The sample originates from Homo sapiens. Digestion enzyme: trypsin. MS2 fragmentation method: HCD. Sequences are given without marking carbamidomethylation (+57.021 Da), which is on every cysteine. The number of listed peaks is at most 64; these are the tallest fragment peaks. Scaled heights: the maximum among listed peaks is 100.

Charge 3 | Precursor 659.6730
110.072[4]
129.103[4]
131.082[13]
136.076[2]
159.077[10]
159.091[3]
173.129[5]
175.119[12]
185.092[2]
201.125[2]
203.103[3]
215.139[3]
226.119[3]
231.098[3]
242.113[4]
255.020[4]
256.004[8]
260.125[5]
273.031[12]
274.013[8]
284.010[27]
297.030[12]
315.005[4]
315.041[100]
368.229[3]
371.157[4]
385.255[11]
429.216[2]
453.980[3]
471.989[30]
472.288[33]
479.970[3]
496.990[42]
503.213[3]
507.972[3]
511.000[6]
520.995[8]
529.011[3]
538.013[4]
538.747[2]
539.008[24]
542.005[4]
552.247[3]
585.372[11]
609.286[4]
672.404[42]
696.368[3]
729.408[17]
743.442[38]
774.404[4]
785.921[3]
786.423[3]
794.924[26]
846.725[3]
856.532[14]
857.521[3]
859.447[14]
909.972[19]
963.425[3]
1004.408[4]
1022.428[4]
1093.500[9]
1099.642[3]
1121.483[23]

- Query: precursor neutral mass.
  Result 1975.997 Da; calc: (m/z − 1.00728) × 3.

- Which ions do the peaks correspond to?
  175.119  y_1
385.255  y_3
472.288  y_4
585.372  y_5
672.404  y_6
743.442  y_7
856.532  y_8
1099.642  y_11
729.408  y_14 2+
794.924  y_15 2+
859.447  y_16 2+
909.972  y_17 2+
159.077  b_2
260.125  b_3
1022.428  b_10
1121.483  b_11
368.229  y_3-NH3
785.921  y_15-H2O 2+
786.423  y_15-NH3 2+
242.113  b_3-H2O
371.157  b_4-H2O
1004.408  b_10-H2O
552.247  b_11-H2O 2+
609.286  b_12-NH3 2+
131.082  a_2
1093.500  a_11
173.129  SL-CO internal
185.092  SP internal
201.125  SL internal
203.103  TE-CO internal
231.098  TE internal

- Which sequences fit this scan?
  - SATEMSDRGSVLASLSPLR (0.99)